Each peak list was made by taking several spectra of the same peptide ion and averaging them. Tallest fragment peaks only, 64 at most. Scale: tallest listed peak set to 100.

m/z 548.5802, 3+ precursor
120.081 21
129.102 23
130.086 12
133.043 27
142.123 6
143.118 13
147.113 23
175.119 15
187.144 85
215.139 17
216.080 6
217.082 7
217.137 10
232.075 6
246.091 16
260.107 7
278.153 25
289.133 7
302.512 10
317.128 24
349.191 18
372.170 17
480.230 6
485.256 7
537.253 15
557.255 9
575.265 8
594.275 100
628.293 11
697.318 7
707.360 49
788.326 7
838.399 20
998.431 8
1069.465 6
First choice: TIGSSEAC(+57.02)MLGGMAMK (secure)
PTMs: carbamidomethylation on C8 | Theoretical neutral mass: 1642.7187 Da | Explained intensity: 82% | Backbone bonds with an ion: 11 of 15 | Order taken from the database: T1-I2, G3-E6
Identified fragments: 129.10 y1-H2O, 130.09 y1-NH3, 133.04 C(cam) immonium, 147.11 y1, 187.14 a2, 215.14 b2, 217.08 internal SE, 232.08 internal AC(+57.02), 246.09 internal GGM, 260.11 internal GMA, 278.15 y2, 317.13 internal GGMA, 349.19 y3, 480.23 y4, 537.25 y5, 557.26 b6-H2O, 575.27 b6, 594.28 y6, 628.29 b7-H2O, 707.36 y7, 788.33 b8-H2O, 838.40 y8, 998.43 y9, 1069.47 y10

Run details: Species sampled: Escherichia coli. Tandem mass spectra were obtained by HCD.